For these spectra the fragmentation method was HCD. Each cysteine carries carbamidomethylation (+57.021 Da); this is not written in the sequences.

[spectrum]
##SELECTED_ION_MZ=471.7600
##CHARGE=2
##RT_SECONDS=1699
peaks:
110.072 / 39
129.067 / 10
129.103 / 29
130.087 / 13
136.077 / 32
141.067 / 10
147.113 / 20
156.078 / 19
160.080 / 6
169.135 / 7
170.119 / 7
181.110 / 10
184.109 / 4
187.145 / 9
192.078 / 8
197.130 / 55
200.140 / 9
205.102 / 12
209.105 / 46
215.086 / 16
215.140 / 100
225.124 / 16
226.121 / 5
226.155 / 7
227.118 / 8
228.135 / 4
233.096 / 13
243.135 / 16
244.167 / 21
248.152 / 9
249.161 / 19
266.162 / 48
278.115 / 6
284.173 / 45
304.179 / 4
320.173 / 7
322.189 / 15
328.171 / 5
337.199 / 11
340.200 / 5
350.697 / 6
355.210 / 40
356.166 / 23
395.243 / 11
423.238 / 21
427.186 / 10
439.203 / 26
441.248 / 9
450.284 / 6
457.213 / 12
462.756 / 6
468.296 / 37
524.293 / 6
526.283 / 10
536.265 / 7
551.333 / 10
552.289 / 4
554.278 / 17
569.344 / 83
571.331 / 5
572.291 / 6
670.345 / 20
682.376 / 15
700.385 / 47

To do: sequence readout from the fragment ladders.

The precursor at m/z 471.7600 with charge 2+ has a neutral mass of 941.505 Da.

Beginning at water plus a proton (19.018), read the y ions from the C-terminus:
y1 147.113: +128.095 = K
y2 284.173: +137.060 = H
y3 355.210: +71.037 = A
y4 468.296: +113.086 = L/I
y5 569.344: +101.048 = T
y6 700.385: +131.041 = M
Whole peptide (MH+) minus the last y ion: 242.13 = a gap consistent with E + L/I, or K + N

Partial sequence: [242.13]MTLAHK. L = Leu or Ile.

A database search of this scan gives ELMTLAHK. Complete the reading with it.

242.13 Da is EL, whose residues add up to 242.127.
Whole peptide: calculated 941.500 Da, measured 941.505.

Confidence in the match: very strong
Fragment matches:
mz,ion
110.07,immonium H
129.10,y1-18
130.09,y1-17
147.11,y1
181.11,internal AH-28
205.10,internal MT-28
209.11,internal AH
215.09,internal MT-18
215.14,a2
225.12,b2-18
233.10,internal MT
243.14,b2
266.16,y2-18
284.17,y2
322.19,internal LAH
337.20,y3-18
350.70,y6^2
355.21,y3
356.17,b3-18
423.24,internal TLAH
450.28,y4-18
457.21,b4-18
462.76,prec-18^2
468.30,y4
551.33,y5-18
569.34,y5
682.38,y6-18
700.39,y6